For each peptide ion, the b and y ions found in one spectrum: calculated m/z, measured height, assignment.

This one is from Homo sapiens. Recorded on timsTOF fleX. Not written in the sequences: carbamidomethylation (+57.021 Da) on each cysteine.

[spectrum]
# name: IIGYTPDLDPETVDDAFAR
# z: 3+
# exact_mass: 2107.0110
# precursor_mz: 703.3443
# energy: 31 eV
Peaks
464.262: 999 y4+
560.767: 827 y10++
579.289: 804 y5+
618.281: 746 y11++
694.315: 241 y6+
760.388: 413 b7+
793.384: 620 y7+
873.472: 448 b8+
894.432: 643 y8+
988.499: 344 b9+
1023.474: 321 y9+
1120.527: 907 y10+
1214.594: 103 b11+

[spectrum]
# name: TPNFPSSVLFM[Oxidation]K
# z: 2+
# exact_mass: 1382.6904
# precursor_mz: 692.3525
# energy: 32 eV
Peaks
441.217: 999 y3+
460.219: 843 b4+
554.301: 467 y4+
644.304: 545 b6+
827.433: 376 y7+
924.486: 921 y8+
943.488: 285 b9+
1071.554: 779 y9+
1090.557: 532 b10+
1185.597: 571 y10+

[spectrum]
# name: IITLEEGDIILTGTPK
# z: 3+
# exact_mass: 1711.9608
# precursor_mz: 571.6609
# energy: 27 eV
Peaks
328.223: 767 b3+
402.235: 523 y4+
479.284: 779 y9++
503.282: 999 y5+
570.350: 476 b5+
616.366: 964 y6+
699.392: 523 b6+
729.451: 128 y7+
743.904: 837 y14++
756.414: 256 b7+
842.535: 337 y8+
871.441: 256 b8+
984.525: 604 b9+
1014.583: 500 y10+
1097.609: 395 b10+
1143.626: 848 y11+

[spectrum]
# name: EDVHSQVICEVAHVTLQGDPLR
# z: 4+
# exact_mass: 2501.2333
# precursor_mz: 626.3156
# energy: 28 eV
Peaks
344.145: 205 b3+
348.651: 353 b6++
385.256: 297 y3+
557.304: 266 y5+
603.833: 333 y11++
685.363: 389 y6+
696.295: 143 b6+
717.889: 394 y13++
795.363: 456 b7+
797.904: 999 y14++
798.447: 251 y7+
802.380: 400 b14++
852.904: 251 b15++
854.446: 451 y15++
899.495: 200 y8+
908.447: 128 b8+
909.446: 149 b16++

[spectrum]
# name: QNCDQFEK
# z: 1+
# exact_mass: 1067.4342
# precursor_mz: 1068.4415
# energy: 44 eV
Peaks
403.139: 173 b3+
551.282: 596 y4+
793.293: 999 b6+
826.340: 557 y6+
922.336: 807 b7+

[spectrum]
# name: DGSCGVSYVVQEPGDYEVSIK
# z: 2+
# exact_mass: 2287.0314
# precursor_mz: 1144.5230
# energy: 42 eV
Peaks
575.340: 790 y5+
576.208: 581 b6+
663.240: 701 b7+
738.403: 358 y6+
826.304: 790 b8+
910.452: 537 y8+
925.372: 313 b9+
1007.504: 626 y9+
1024.440: 537 b10+
1136.547: 328 y10+
1152.499: 999 b11+
1264.606: 760 y11+
1281.542: 537 b12+
1363.674: 313 y12+
1625.806: 283 y14+

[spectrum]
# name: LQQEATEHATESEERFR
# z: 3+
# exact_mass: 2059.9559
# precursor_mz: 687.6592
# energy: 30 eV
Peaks
527.252: 960 y8++
562.770: 86 y9++
695.821: 500 y11++
746.345: 615 y12++
781.863: 999 y13++
846.385: 509 y14++
910.414: 855 y15++
937.437: 355 b8+

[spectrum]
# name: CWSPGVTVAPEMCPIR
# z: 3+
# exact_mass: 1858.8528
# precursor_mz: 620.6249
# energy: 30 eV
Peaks
347.117: 195 b2+
385.256: 619 y3+
451.715: 752 y7++
487.233: 619 y8++
545.286: 699 y4+
588.224: 424 b5+
676.327: 416 y5+
687.292: 380 b6+
788.340: 398 b7+
805.370: 699 y6+
887.408: 619 b8+
902.422: 999 y7+
958.445: 195 b9+
973.459: 354 y8+

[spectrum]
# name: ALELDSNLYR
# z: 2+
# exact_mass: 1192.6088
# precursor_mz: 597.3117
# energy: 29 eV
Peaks
314.171: 739 b3+
338.182: 101 y2+
427.255: 118 b4+
451.266: 130 y3+
542.282: 311 b5+
565.309: 374 y4+
629.314: 105 b6+
652.341: 701 y5+
743.357: 101 b7+
767.368: 659 y6+
856.441: 164 b8+
880.452: 999 y7+
1009.495: 789 y8+
1019.504: 160 b9+
1122.579: 143 y9+